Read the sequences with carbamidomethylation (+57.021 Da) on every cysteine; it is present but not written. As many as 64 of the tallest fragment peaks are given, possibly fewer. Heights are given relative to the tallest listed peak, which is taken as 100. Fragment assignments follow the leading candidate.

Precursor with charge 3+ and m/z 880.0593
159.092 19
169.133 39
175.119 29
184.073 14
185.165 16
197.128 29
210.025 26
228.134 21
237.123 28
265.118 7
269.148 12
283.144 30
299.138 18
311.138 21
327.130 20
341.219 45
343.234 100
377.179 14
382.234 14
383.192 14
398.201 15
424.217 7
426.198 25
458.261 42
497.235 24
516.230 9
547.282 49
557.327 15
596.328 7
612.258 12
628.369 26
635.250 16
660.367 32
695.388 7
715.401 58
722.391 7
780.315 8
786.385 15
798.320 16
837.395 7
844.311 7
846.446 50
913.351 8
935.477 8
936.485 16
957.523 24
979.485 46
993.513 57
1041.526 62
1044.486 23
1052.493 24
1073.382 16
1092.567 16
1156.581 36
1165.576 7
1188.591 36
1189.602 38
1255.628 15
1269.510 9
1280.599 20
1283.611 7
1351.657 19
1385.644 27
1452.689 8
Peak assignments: y3 +PVK at 343.234; y4 +D at 458.261; y5 +V at 557.327; y6 +A at 628.369; y7 +S at 715.401; y9 +YY at 1041.526; y10 +F at 1188.591; y11 +Y at 1351.657; b4 at 327.130; b5 +V at 426.198; b6 +A at 497.235; b7 +D at 612.258; b9 +DA at 798.320; b10 +D at 913.351; b11 +C at 1073.382; b9-H2O at 780.315; b13-H2O at 1269.510; a5 at 398.201; internal PVAD at 383.192; y10 M+1 at 1189.602
Candidate sequences:
#1 DGGPVADDADCITYFYYSAVDPVK (confidence 99%)
PTMs: only the fixed ones
Calculated mass: 2637.1581 Da
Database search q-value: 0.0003
Source protein: ferroxidase (cp, A0A1S3KL83)
Protein positions: 579-602
Protein's organism: Salmo salar
Precursor neutral mass: 2637.156 Da

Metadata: The sample analysed here came from Salmo salar. Recorded for this sample: material: blood plasma. The sample was digested using trypsin. The spectra were recorded on Q Exactive.